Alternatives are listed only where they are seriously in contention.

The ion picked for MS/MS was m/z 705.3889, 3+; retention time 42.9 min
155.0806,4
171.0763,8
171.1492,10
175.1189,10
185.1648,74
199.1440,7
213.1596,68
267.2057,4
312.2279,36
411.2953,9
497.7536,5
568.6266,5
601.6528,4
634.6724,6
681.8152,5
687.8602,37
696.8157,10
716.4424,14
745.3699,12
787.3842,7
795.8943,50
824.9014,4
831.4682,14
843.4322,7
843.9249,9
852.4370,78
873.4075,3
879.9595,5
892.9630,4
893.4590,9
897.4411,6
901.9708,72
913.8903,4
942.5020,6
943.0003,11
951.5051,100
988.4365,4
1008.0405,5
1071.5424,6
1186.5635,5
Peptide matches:
1. VIVVITDGRSQDDVNKISR, 0.99
Monoisotopic mass: 2113.1491 Da
Precursor mass error: -2.0 ppm
Bond coverage: 10 of 18
Source protein: Collagen alpha-1(XIV) chain (COL14A1, Q05707)
Organism: Homo sapiens
Neutral mass: 2113.145 Da
Peak annotations: 171.1492 int(VV-CO); 175.1189 y1; 185.1648 a2; 199.1440 int(VV); 213.1596 b2; 312.2279 b3; 411.2953 b4; 601.6528 y16³⁺; 634.6724 y17³⁺; 687.8602 y12²⁺; 716.4424 y6; 745.3699 y13²⁺; 787.3842 y14-NH3²⁺; 795.8943 y14²⁺; 831.4682 y7; 843.4322 y15-H2O²⁺; 843.9249 y15-NH3²⁺; 852.4370 y15²⁺; 892.9630 y16-H2O²⁺; 893.4590 y16-NH3²⁺; 901.9708 y16²⁺; 942.5020 y17-H2O²⁺; 943.0003 y17-NH3²⁺; 951.5051 y17²⁺; 1008.0405 y18²⁺

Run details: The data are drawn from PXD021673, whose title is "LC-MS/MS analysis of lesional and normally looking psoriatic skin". The sample was sourced from Homo sapiens. Sample conditions: material: healthy skin; clinical group: healthy volunteer. Protein cleavage by trypsin. Tandem mass spectra were obtained on Q Exactive by means of HCD fragmentation.